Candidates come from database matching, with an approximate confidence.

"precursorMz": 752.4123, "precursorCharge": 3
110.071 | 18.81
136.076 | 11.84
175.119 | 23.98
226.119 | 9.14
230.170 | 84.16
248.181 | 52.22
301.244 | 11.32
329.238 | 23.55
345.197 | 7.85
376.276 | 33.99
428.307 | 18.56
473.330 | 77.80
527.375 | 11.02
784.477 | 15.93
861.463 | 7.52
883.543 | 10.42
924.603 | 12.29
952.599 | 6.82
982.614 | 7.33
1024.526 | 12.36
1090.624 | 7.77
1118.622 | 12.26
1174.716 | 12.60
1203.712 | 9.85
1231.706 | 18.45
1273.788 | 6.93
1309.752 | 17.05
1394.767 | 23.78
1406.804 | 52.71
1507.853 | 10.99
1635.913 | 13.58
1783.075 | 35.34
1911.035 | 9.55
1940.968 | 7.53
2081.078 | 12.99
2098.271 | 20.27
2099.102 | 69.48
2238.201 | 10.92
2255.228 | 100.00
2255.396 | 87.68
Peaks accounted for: y1+ +R = 175.12 | y7+ = 861.46 | y8+ +Y = 1024.53 | y14+ = 1911.04 | b1+ +(tmt)-D = 345.20 | b6+ = 1118.62 | b7+ +L = 1231.71 | b8+ +Y = 1394.77 | b9+ +L = 1507.85 | b10+ +Q = 1635.91 | a6+ = 1090.62 | a7+ = 1203.71 | precursor+ = 2255.23 | imm Y = 136.08 | whole tag = 230.17
ID: (tmt)-DNSK(tmt)NTLYLQMNSLR
Probability correct: 99%
Also possible: none found
Modified residues: a TMT 6/10/11-plex tag on the N-terminus and a TMT 6/10/11-plex tag on K4
Chemical formula: C91[13C]8H165N25[15N]2O30S
Intensity explained: 36%
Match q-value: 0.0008
Residues whose order the peaks leave open: N2-T6, M11-L14

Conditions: The sample derives from Homo sapiens. Sample conditions: material: esophageal biopsy; multiplexed: Barrett's esophagus, paired adjacent normal and non-Barrett's control biopsies. Digestion protease: trypsin. MS instrument: Q Exactive HF-X. Note that fragments of known charge are reported as if singly charged.